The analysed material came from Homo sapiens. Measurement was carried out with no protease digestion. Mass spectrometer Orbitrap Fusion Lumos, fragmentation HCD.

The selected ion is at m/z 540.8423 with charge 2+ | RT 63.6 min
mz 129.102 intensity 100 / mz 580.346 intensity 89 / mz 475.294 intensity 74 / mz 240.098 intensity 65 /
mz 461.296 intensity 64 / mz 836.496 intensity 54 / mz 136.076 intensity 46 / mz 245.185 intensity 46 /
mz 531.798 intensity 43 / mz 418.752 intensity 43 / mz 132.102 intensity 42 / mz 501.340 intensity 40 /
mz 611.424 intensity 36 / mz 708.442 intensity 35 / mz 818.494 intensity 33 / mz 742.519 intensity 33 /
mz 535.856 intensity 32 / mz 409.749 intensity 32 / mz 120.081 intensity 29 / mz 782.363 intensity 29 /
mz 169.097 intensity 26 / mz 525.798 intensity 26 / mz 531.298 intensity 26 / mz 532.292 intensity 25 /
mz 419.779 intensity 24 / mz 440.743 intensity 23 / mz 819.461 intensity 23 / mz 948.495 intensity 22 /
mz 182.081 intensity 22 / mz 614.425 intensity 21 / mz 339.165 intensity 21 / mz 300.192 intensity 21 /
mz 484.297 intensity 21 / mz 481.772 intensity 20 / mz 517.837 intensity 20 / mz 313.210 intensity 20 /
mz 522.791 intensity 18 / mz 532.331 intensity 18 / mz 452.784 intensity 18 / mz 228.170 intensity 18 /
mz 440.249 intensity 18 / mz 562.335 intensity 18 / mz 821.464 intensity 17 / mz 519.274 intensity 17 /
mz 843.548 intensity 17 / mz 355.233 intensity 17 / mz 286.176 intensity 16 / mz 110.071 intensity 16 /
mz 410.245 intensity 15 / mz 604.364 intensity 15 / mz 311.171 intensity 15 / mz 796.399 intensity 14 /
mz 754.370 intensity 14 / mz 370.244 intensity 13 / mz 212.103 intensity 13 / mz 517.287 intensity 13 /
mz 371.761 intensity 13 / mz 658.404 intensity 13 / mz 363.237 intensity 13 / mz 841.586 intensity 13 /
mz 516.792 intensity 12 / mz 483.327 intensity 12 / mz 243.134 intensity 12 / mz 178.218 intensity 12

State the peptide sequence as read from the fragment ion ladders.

The neutral mass of the precursor (m/z 540.8423, 2+) is 1079.670 Da.

For the y series, read from the C-terminus and start from water plus a proton (19.018):
y1 132.102: +113.084 = L/I
y2 245.185: +113.083 = L/I
y4 501.340: +256.155 = a gap consistent with K + Q
y5 614.425: +113.085 = L/I
y6 742.519: +128.094 = K
y7 841.586: +99.067 = V
From the last y ion to the intact peptide (MH+): 239.09 = a gap, not read here

With a proton (1.007) as the starting point, the b ladder from the N-terminus reads:
b(n) 240.098: +239.091 = a gap, not read here
b(n) 339.165: +99.067 = V
b(n) 580.346: +241.181 = a gap consistent with K + L/I
b(n) 708.442: +128.096 = K
b(n) 836.496: +128.054 = Q
Final b -> MH+ less water: 226.17 = possibly L/I + L/I

These singly charged ions give only part of the sequence: [gap 239.091]VKLKQLL. I and L are not distinguished.

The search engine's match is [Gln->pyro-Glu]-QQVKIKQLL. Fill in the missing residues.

239.091 Da is [Gln->pyro-Glu]-QQ, whose residues add up to 239.091.
Its calculated mass is 1079.670 Da, and the precursor gives 1079.670.

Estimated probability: 0.99
Assignments: 132.102 -> y1; 245.185 -> y2; 501.340 -> y4; 614.425 -> y5; 742.519 -> y6; 371.761 -> y6++; 841.586 -> y7; 240.098 -> b2; 339.165 -> b3; 580.346 -> b5; 708.442 -> b6; 836.496 -> b7; 418.752 -> b7++; 475.294 -> b8++; 355.233 -> y3-H2O; 483.327 -> y4-H2O; 562.335 -> b5-H2O; 818.494 -> b7-H2O; 409.749 -> b7-H2O++; 410.245 -> b7-NH3++; 212.103 -> a2; 311.171 -> a3; 532.331 -> prec-NH3++; 228.170 -> int. VK; 370.244 -> int. IKQ